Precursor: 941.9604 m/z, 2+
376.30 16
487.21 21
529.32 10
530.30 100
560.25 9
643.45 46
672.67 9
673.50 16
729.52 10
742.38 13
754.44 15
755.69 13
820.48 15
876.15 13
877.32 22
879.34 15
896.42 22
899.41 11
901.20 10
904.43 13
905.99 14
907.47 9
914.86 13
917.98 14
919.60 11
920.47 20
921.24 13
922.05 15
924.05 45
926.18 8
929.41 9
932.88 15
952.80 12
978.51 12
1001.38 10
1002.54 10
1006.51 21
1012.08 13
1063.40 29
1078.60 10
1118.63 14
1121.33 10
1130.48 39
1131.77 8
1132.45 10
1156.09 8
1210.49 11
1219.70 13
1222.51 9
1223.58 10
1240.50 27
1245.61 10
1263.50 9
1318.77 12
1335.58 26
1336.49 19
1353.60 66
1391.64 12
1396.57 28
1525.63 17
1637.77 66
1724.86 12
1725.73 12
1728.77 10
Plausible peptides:
#1 [+229.1629]-QEWFWGSIQMDAR (prob. 99%)
Formula: C83[13C]4H124N21[15N]O23S
Share of listed intensity explained: 27%
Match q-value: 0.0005
Protein: Protein ECT2 (ECT2, Q9H8V3)
Organism: Homo sapiens
Residues the ladder does not order: F4-W5, G6-I8, M10-D11, A12-R13
Assigned peaks: 487.21 -> b2, 673.50 -> b3, 820.48 -> b4 or y7, 877.32 -> y8, 932.88 -> prec-H2O^2, 978.51 -> a5, 1006.51 -> b5, 1063.40 -> y9 or b6, 1132.45 -> b7-H2O, 1210.49 -> y10, 1245.61 -> b8-H2O, 1263.50 -> b8, 1391.64 -> b9, 1396.57 -> y11, 1525.63 -> y12, 1637.77 -> b11

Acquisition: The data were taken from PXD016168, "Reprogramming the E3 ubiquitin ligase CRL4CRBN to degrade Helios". Material from Homo sapiens was analysed. The sample: run type: fraction series; strain: Jurkat; material: cells; health: T-cell acute lymphoblastic leukemia cell line; time: 4 hours; tmt channels: vehicle (DMSO) x3, ALV1 1 µM, ALV2 1 µM; fraction: 2. Protein digestion was performed with trypsin. MS/MS on Orbitrap Fusion Lumos, fragmentation by CID. The fragment scans are low resolution (about ±0.5 m/z).